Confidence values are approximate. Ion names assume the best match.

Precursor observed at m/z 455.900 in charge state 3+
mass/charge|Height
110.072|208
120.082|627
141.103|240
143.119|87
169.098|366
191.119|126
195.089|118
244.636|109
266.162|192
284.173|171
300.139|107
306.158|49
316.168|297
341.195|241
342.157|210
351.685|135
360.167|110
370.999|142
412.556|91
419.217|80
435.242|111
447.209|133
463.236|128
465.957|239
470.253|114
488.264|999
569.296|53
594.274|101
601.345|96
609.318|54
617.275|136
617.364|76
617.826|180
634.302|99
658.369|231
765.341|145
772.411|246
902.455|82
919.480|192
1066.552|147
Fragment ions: y(2)+ = 284.173 | y(3)+ = 341.195 | y(4)+ = 488.264 | y(4)++ = 244.636 | y(5)+ = 601.345 | y(6)+ = 658.369 | y(7)+ = 772.411 | y(8)+ = 919.480 | y(9)+ = 1066.552 | y(10)++ = 569.296 | y(11)++ = 617.826 | b(3)+ = 300.139 | b(4)+ = 447.209 | b(5)+ = 594.274 | b(7)+ = 765.341 | y(2)-H2O+ = 266.162 | y(4)-H2O+ = 470.253 | y(8)-NH3+ = 902.455 | y(11)-NH3++ = 609.318 | internal PA-CO = 141.103 | internal PA = 169.098 | internal GH = 195.089 | internal PAF = 316.168 | internal FGH = 342.157 | internal PAFF = 463.236 | internal PAFFNG = 634.302 | immonium H = 110.072 | immonium F = 120.082
What it could be:
#1 MPAFFNGIFGHK [high]
Matched intensity: 81%
Bond coverage: 10 of 11
Organism: Homo sapiens
Order not shown by the fragments: H11-K12

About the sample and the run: Sample organism: Homo sapiens. Peptides were generated by digestion with trypsin. The spectra were recorded with HCD fragmentation.